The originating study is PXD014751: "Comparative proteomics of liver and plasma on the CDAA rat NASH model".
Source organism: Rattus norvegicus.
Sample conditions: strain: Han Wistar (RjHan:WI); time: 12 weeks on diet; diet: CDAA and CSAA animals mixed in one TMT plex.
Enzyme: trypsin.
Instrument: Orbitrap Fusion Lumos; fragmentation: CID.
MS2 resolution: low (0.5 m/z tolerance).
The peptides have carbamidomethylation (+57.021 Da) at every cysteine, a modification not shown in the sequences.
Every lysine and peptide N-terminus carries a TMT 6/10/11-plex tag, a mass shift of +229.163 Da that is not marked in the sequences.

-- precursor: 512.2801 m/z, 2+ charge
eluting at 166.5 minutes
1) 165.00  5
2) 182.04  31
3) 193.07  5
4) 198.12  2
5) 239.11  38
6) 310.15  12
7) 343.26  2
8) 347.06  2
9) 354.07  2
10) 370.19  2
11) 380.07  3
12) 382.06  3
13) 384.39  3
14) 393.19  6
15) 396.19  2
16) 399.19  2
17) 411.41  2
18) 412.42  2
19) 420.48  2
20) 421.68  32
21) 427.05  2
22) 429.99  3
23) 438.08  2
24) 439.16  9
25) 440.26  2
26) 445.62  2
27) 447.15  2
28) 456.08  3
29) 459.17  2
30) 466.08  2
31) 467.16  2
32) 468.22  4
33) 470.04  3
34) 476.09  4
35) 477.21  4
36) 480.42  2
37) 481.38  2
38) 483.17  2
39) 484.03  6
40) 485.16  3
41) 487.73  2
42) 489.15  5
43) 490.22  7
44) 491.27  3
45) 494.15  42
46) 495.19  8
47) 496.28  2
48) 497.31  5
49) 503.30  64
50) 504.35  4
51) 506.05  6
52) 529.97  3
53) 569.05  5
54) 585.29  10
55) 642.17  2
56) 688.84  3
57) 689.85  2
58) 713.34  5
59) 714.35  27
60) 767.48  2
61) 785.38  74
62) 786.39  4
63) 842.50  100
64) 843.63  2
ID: ILEEAGY
ID confidence: 99%
PTMs: only the fixed ones
Formula: C44[13C]4H75N8[15N]O15
Precursor mass error: -3.0 ppm
Backbone bonds with an ion: 5 of 6
Stretches of unproven order: L2-E3
Identified fragments:
m/z 182.04: y1
m/z 239.11: y2
m/z 310.15: y3
m/z 343.26: b1
m/z 439.16: y4
m/z 440.26: y4 iso1
m/z 503.30: precursor-H2O(2+)
m/z 585.29: b3
m/z 714.35: b4
m/z 785.38: b5
m/z 786.39: b5 iso1
m/z 842.50: b6
m/z 843.63: b6 iso1